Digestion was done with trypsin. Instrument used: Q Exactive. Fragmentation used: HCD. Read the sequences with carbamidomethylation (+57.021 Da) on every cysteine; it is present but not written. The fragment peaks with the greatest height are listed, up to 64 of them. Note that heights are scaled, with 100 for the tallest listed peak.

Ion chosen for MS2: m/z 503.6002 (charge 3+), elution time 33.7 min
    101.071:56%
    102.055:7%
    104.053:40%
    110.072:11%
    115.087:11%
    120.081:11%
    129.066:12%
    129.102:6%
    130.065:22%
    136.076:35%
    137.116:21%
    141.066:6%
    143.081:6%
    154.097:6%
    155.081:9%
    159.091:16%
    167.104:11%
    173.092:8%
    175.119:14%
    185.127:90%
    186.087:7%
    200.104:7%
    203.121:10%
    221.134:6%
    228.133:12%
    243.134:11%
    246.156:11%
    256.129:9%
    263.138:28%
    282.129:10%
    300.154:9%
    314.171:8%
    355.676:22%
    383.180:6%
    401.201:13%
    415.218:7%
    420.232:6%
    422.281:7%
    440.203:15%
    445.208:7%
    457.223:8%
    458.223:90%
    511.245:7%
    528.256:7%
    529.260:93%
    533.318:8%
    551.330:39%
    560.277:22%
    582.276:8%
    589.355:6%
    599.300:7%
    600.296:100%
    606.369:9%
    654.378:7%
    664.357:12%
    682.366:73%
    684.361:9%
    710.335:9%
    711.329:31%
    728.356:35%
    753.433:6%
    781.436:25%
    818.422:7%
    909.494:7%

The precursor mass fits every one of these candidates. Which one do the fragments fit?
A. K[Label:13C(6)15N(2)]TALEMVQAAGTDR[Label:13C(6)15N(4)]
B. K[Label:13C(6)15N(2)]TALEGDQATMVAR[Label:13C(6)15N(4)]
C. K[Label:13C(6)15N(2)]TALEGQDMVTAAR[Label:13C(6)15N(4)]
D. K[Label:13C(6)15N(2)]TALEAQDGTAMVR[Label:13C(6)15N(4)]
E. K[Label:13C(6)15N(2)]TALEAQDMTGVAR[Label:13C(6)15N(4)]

A, namely K[Label:13C(6)15N(2)]TALEMVQAAGTDR[Label:13C(6)15N(4)]. Matched b and y fragment ions: 12 for A, 3 for B, 3 for C, 3 for D and 3 for E.

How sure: 99%
What each peak is: y(1) at 185.13, y(2) at 300.15, y(3) at 401.20, y(4) at 458.22, y(5) at 529.26, y(6) at 600.30, y(7) at 728.36, b(4) at 422.28, b(5) at 551.33, b(6) at 682.37, b(7) at 781.44, b(8) at 909.49, y(5)-H2O at 511.25, y(5)-H2O²⁺ at 256.13, y(7)-NH3 at 711.33, y(7)-H2O²⁺ at 355.68, b(2)-NH3 at 221.13, b(5)-H2O at 533.32, b(6)-H2O at 664.36, int(AA-CO) at 115.09, int(AG) at 129.07, int(AA) at 143.08, int(TA-H2O) at 155.08, int(TA) at 173.09, int(QA) at 200.10, int(VQ) at 228.13, int(LE) at 243.13, int(ALE) at 314.17, int(TALE) at 415.22, int(ALEM) at 445.21, Q immonium at 101.07, E immonium at 102.06, M immonium at 104.05